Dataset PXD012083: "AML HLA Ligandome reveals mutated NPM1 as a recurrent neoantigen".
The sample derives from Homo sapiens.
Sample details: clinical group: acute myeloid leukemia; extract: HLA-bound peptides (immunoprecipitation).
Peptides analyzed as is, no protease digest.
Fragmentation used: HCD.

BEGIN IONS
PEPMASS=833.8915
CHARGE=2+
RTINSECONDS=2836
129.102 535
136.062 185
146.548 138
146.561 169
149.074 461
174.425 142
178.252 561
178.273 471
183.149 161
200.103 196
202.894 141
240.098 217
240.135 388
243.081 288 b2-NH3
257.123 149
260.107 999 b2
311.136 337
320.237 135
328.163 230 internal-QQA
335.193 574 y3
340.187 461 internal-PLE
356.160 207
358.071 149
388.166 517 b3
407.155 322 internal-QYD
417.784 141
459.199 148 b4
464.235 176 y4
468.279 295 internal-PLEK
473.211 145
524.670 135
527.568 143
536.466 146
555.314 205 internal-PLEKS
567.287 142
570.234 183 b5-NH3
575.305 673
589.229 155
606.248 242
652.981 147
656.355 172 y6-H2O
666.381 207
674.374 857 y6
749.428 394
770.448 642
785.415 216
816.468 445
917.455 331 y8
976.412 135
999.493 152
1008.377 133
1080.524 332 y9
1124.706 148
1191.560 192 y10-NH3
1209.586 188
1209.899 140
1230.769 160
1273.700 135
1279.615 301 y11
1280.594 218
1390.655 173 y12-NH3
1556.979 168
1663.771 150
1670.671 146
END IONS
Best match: MQQAQYDQPLEKST 99%
PTMs: none
Chemical formula: C70H111N19O26S
Monoisotopic mass: 1665.7668 Da
Error: +1.0 ppm
Explained intensity: 39%
Cleavages seen: 8 of 13
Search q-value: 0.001
Measured neutral mass: 1665.768 Da
Stretches of unproven order: M1-Q2, D7-Q8, P9-L10, K12-T14